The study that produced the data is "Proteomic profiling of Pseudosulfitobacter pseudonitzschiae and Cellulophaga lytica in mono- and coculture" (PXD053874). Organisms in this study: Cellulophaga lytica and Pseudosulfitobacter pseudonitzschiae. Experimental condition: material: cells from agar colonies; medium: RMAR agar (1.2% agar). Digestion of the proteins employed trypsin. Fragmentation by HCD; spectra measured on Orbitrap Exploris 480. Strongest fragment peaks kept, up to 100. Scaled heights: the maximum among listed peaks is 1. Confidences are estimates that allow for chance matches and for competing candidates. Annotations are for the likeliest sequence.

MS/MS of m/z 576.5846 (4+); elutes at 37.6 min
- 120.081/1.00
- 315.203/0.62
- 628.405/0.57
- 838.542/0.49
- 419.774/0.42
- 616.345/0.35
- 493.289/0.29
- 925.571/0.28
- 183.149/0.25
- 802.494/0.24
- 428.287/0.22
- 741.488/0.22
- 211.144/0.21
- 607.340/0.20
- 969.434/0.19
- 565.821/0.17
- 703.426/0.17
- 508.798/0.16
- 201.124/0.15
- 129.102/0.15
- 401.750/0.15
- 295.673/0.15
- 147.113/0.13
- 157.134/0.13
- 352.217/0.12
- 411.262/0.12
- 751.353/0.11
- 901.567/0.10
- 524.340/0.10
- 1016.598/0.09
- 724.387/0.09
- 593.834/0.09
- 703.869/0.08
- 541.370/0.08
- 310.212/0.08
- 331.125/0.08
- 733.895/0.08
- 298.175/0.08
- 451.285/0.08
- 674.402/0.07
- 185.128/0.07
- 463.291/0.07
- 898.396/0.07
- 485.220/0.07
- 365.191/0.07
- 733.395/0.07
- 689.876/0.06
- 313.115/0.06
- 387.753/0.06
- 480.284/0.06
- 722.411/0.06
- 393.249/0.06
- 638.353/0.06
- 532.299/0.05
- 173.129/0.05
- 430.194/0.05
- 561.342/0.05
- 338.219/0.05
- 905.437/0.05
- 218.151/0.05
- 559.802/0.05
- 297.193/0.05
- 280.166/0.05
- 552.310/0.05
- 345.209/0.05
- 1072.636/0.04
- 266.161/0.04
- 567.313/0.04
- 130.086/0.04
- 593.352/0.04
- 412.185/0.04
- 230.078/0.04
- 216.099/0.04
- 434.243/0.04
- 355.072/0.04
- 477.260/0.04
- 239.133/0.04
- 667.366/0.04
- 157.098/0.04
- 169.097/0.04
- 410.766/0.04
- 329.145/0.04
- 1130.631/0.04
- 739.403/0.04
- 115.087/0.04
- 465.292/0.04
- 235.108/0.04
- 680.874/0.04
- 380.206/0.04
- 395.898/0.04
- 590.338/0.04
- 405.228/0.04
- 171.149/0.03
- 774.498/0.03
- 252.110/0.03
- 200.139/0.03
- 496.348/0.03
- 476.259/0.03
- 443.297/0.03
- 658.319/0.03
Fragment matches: y1 147.113, y2 218.151, y3 315.203, y4 428.287, y5 541.370, y6 628.405, y7 741.488, y8 838.542, y8 2+ 419.774, y9 925.571, y9 2+ 463.291, y10 1072.636, b2 266.161, b3 380.206, b4 493.289, b5 590.338, b5 2+ 295.673, b6 703.426, b6 2+ 352.217, b7 802.494, b7 2+ 401.750, b8 901.567, b8 2+ 451.285, b9 1016.598, b9 2+ 508.798, b10 1130.631, b10 2+ 565.821, b11 2+ 616.345, b12 2+ 689.876, b13 2+ 733.395, y1-H2O 129.102, y1-NH3 130.086, y2-H2O 200.139, y2-NH3 201.124, y3-H2O 297.193, y3-NH3 298.175, y4-NH3 411.262, y5-NH3 524.340, y8-H2O 2+ 410.766, b4-NH3 476.259, b11-H2O 2+ 607.340, b12-H2O 2+ 680.874, b13-H2O 2+ 724.387, a4 465.292, a7 774.498, internal-PA 169.097, internal-IP-CO 183.149, internal-IP 211.144, internal-NT 216.099, internal-DN 230.078, internal-FS 235.108, internal-HN 252.110, internal-PLV 310.212, internal-DNT-H2O 313.115, internal-VDN 329.145, internal-DNT 331.125, internal-HNI 365.191, internal-VDNT 430.194, internal-PLVVDN 638.353, F immonium 120.081, b13 2+ M+1 733.895
Plausible peptides:
#1 KHNIPLVVDNTFSPLSILPAK | 99%
Cleavages seen: 19 of 20; Measured neutral mass: 2302.309 Da; Residues whose order the peaks leave open: K1-H2